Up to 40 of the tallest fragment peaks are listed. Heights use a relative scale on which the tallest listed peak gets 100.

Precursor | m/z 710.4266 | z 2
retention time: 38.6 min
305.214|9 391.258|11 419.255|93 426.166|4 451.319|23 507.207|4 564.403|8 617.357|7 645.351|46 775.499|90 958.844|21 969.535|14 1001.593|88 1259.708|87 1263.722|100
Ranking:
- [TMTpro]-NPEPNIK[TMTpro] (confidence 98%)
Formula: C51[13C]14H108N12[15N]4O18 | Error: +0.6 ppm | Cleavages seen: 4 of 6 | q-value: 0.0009 | Organism: Homo sapiens | Observed mass: 1418.839 Da
Peak annotations: tag ion = 305.214; a1 = 391.258; b1 = 419.255; y1 = 451.319; y2 = 564.403; a3 = 617.357; b3 = 645.351; y4 = 775.499; b6 = 969.535; y6 = 1001.593

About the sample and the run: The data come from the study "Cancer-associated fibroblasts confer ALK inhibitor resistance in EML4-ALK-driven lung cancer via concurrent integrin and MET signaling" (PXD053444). This one is from Homo sapiens. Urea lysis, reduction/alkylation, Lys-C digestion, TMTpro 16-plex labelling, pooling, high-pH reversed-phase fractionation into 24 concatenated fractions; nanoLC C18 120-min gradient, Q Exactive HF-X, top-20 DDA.